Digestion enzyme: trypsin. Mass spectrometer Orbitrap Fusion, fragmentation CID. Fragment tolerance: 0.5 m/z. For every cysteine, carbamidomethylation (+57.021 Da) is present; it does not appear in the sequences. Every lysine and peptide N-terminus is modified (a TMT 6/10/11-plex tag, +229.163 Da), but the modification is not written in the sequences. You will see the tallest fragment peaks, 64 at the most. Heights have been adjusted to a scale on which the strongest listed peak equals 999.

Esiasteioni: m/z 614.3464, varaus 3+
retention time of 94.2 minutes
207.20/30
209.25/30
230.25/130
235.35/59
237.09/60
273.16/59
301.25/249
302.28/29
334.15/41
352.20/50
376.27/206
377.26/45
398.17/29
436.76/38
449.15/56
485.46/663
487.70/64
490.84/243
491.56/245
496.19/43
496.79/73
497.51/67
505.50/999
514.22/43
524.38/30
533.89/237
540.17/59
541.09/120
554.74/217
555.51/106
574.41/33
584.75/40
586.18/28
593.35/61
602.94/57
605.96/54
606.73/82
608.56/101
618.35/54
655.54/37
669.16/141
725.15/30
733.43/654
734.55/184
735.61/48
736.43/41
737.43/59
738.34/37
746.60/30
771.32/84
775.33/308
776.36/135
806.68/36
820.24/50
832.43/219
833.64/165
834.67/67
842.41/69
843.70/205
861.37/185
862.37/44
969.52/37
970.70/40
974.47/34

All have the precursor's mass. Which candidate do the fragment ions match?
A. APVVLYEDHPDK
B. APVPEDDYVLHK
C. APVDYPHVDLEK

The answer is C. Matches (b and y ions) = 10 for A, 7 for B and 15 for C.

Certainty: almost certain
Explained peaks: 505.50 = b7 2+ or y2; 485.46 = y6 2+; 733.43 = y4; 775.33 = b5; 301.25 = b1; 533.89 = y7 2+; 832.43 = y5; 554.74 = b8 2+; 376.27 = y1; 734.55 = y4 isotope; 669.16 = b10 2+; 776.36 = b5 isotope; 608.56 = prec-H2O 3+; 771.32 = y11 2+; 497.51 = b3; 273.16 = a1; 618.35 = y3; 377.26 = y1 isotope; 436.76 = b6 2+; 969.52 = y6; 398.17 = b2